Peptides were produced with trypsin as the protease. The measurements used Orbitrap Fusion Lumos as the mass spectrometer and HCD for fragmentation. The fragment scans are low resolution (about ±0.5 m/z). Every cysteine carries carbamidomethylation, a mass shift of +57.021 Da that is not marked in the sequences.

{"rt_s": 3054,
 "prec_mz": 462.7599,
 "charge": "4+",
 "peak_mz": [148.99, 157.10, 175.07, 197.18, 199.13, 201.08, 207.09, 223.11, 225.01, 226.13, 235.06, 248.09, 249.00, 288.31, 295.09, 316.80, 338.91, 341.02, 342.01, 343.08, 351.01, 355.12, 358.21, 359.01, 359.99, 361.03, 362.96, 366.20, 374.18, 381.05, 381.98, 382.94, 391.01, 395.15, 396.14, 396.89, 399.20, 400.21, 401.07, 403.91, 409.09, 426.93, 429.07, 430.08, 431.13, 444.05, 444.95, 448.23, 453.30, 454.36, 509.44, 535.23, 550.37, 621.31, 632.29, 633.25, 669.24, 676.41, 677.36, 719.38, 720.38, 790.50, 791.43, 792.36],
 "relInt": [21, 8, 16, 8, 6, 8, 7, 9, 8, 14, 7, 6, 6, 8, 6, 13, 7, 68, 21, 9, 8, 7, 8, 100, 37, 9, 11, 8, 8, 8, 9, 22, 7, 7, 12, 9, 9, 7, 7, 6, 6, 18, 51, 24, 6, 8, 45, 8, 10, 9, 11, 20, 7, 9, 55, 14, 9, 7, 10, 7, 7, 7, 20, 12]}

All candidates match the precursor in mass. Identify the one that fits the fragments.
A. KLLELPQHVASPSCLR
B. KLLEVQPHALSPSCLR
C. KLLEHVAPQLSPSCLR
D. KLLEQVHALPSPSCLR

Select C (KLLEHVAPQLSPSCLR).

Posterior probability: 0.99
Explained peaks: 157.10 y1-H2O, 175.07 y1, 288.31 y2, 316.80 y5++, 355.12 b3, 396.14 b7++, 444.95 b8++, 448.23 y3, 535.23 y4, 621.31 b5, 632.29 y5, 633.25 y5 isotope, 719.38 y6, 720.38 b6, 791.43 b7, 792.36 b7 isotope